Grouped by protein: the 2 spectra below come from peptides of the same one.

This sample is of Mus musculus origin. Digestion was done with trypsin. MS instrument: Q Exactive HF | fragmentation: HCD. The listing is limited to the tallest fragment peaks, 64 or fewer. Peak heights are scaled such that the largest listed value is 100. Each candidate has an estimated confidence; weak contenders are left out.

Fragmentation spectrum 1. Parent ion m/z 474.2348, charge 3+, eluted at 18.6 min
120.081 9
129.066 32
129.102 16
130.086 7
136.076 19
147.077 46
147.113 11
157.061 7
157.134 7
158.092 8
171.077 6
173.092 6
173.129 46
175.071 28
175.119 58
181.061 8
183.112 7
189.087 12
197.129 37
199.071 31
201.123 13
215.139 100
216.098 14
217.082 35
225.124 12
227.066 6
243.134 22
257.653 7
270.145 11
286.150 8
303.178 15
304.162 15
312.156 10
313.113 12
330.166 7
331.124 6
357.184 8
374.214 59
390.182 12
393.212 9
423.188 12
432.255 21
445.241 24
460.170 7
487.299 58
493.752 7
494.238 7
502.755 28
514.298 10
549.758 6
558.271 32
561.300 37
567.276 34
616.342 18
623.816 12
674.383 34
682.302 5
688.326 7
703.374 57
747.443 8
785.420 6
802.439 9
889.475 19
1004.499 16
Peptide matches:
  SSLEDSQIEKER | very strong
Peaks accounted for: 147.077 is a2; 157.061 is b2-H2O; 158.092 is y1-NH3; 175.071 is b2; 175.119 is y1; 270.145 is b3-H2O; 286.150 is y2-H2O; 304.162 is y2; 312.156 is int(SLE-H2O); 313.113 is int(DSQ-H2O); 330.166 is int(SLE); 331.124 is int(DSQ); 393.212 is y6-NH3++; 432.255 is y3; 445.241 is y7++; 460.170 is int(EDSQ); 493.752 is y8-H2O++; 494.238 is y8-NH3++; 502.755 is y8++; 558.271 is y9-H2O++; 561.300 is y4; 567.276 is y9++; 623.816 is y10++; 674.383 is y5; 785.420 is y6-NH3; 802.439 is y6; 889.475 is y7; 1004.499 is y8

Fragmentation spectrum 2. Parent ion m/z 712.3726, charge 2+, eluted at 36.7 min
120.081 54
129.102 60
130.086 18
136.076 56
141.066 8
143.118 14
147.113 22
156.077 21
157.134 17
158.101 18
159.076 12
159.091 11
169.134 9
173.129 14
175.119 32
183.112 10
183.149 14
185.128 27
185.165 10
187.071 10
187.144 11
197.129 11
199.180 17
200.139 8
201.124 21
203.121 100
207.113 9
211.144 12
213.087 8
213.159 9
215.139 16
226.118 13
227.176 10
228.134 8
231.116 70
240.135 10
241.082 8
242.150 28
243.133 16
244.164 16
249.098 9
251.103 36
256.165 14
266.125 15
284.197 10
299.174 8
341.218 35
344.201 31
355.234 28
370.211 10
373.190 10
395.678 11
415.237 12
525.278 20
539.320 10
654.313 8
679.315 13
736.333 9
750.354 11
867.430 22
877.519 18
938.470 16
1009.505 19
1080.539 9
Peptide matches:
  MVLAAAGGVEHQQL | very strong
Peaks accounted for: 203.121 is a2; 231.116 is b2; 242.150 is y2-H2O; 243.133 is y2-NH3; 256.165 is int(LAA); 284.197 is int(VLA); 344.201 is b3; 355.234 is int(VLAA); 370.211 is y3-H2O; 415.237 is b4; 525.278 is y4; 654.313 is y5; 867.430 is y8; 938.470 is y9; 1009.505 is y10; 1080.539 is y11

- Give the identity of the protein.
  Cytochrome b-c1 complex subunit 1, mitochondrial (Uqcrc1, Q9CZ13).

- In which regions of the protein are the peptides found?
  SSLEDSQIEKER (154-165), MVLAAAGGVEHQQL (229-242).

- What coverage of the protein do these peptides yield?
  5% of the protein: 26 of 480 residues.